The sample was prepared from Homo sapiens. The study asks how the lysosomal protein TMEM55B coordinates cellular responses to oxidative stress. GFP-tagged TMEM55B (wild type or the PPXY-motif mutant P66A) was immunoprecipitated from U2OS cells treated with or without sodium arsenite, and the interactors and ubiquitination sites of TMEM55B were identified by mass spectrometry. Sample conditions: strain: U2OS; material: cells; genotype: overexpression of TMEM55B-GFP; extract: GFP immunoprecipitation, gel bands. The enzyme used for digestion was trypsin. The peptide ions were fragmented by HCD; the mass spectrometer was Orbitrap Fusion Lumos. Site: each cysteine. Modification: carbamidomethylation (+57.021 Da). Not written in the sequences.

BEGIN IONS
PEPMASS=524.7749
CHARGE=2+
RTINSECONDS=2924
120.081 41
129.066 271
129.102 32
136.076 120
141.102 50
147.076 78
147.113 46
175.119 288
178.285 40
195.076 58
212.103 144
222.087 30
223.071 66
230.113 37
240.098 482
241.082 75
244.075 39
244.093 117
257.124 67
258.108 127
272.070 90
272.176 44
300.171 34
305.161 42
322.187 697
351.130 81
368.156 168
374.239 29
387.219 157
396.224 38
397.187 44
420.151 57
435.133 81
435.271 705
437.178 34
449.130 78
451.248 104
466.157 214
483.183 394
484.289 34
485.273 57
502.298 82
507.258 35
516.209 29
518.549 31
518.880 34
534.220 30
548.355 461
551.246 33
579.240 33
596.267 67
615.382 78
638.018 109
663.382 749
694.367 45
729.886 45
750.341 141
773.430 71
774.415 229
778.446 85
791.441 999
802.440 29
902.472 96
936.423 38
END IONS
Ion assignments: 175.119 = y1 +R; 322.187 = y2 +F; 435.271 = y3 +L; 548.355 = y4 +L; 663.382 = y5 +D; 791.441 = y6 +Q; 396.224 = y6^2+; 258.108 = b2 +EQ; 305.161 = y2-17; 773.430 = y6-18; 774.415 = y6-17; 387.219 = y6-18^2+; 902.472 = y7-17; 451.248 = y7-18^2+; 240.098 = b2-18; 241.082 = b2-17; 368.156 = b3-18; 483.183 = b4-18; 596.267 = b5-18; 230.113 = a2; 244.093 = internal QD; 257.124 = internal QQ; 120.081 = F immonium
Best hit: EQQDLLFR 0.99
PTMs: none
Elemental formula: C46H73N13O15
Share of listed intensity explained: 69%
Cleavages seen: 6 of 7
Observed mass: 1047.535 Da